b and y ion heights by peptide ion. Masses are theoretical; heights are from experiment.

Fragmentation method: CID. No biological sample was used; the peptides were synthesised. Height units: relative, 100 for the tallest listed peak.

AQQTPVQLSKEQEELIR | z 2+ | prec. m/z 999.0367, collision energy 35
784.94  100% y13^2
1568.86  100% y13
1131.60  76% y9
953.51  57% b9
916.47  49% y7
1244.68  46% y10
963.52  41% y16^2
835.46  32% y14^2
1372.74  32% y11
899.49  30% y15^2
1044.57  30% y8
787.43  27% y6
866.47  27% b8
911.98  27% b16^2
401.29  22% y3
530.33  19% y4
625.33  14% b6
736.41  14% y12^2
1210.64  14% b11
429.21  11% b4
659.37  11% y5
686.88  11% y11^2
855.44  11% b15^2
1081.60  11% b10
1467.74  11% b13
1669.91  11% y14
1822.95  11% b16
753.39  8% b7
1471.81  8% y12
328.16  5% b3
566.30  5% y9^2
734.38  5% b13^2
798.90  5% b14^2
1338.70  5% b12
1596.79  5% b14
1709.87  5% b15
1797.97  5% y15
541.30  3% b10^2

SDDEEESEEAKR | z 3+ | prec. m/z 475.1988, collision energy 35
611.27  100% y10^2
553.75  20% y9^2
489.23  17% y8^2
668.78  17% y11^2
424.71  11% y7^2
203.07  9% b2
360.19  6% y6^2
447.14  5% b4
175.12  4% y1
576.18  4% b5
705.22  4% b6
318.09  3% b3
625.24  3% b11^2
374.25  2% y3
719.37  2% y6
792.25  2% b7

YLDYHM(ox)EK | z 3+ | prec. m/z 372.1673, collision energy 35
420.17  100% b6^2
476.22  73% y7^2
362.16  60% y5^2
277.15  14% b2
392.18  13% b3
147.11  4% y1
280.63  4% y4^2
423.19  4% y3
560.25  4% y4
346.66  2% b5^2
723.31  2% y5

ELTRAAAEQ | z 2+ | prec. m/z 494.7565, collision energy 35
842.44  100% b8
347.16  80% y3
642.36  69% b6
713.39  67% b7
276.12  55% y2
147.08  33% y1
746.38  31% y7
645.33  22% y6
418.19  19% y4
243.13  8% b2
430.24  8% y8^2
571.32  8% b5
373.69  6% y7^2
421.72  6% b8^2
344.18  5% b3
323.17  3% y6^2
357.20  3% b7^2
489.23  3% y5
500.28  3% b4
286.16  2% b5^2

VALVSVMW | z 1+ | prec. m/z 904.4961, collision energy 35
700.41  100% b7
569.37  63% b6
470.30  44% b5
734.39  13% y6
621.31  11% y5
522.24  10% y4
805.43  10% y7
336.14  4% y2
383.27  4% b4
284.20  2% b3